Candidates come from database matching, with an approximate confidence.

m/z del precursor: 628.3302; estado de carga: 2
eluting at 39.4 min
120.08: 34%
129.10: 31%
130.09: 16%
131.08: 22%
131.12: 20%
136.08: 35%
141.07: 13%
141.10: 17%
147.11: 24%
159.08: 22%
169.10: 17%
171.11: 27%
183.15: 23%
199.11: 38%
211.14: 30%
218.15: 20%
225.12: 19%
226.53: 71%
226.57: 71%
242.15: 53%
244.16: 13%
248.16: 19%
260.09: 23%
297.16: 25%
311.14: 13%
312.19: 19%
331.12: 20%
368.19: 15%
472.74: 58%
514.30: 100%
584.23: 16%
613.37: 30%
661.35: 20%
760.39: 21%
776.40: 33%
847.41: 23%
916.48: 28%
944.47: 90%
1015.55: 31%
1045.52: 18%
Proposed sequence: LPTPADAGGDITK
Chance of being right: 99%
Chemical formula: C54H90N14O20
Calculated mass: 1254.6456 Da
Precursor mass error: +0.2 ppm
Cleavages seen: 6 of 12
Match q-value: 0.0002
Marked peaks:
120.08: 34% unassigned
129.10: 31% y1-18
130.09: 16% y1-17
131.08: 22% unassigned
131.12: 20% unassigned
136.08: 35% unassigned
141.07: 13% unassigned
141.10: 17% unassigned
147.11: 24% y1
159.08: 22% unassigned
169.10: 17% unassigned
171.11: 27% unassigned
183.15: 23% a2
199.11: 38% unassigned
211.14: 30% b2
218.15: 20% unassigned
225.12: 19% unassigned
226.53: 71% unassigned
226.57: 71% unassigned
242.15: 53% unassigned
244.16: 13% unassigned
248.16: 19% y2
260.09: 23% unassigned
297.16: 25% unassigned
311.14: 13% unassigned
312.19: 19% b3
331.12: 20% unassigned
368.19: 15% unassigned
472.74: 58% y10^2+
514.30: 100% unassigned
584.23: 16% unassigned
613.37: 30% unassigned
661.35: 20% y7
760.39: 21% unassigned
776.40: 33% unassigned
847.41: 23% y9
916.48: 28% unassigned
944.47: 90% y10
1015.55: 31% unassigned
1045.52: 18% y11

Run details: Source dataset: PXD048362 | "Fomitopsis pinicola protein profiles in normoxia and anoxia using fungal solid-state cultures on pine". Species sampled: Fomitopsis pinicola. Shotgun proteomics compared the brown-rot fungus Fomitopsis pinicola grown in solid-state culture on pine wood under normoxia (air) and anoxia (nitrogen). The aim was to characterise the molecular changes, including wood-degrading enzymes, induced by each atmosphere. The protein sample was treated with trypsin for digestion. The instrument was Orbitrap Exploris 480.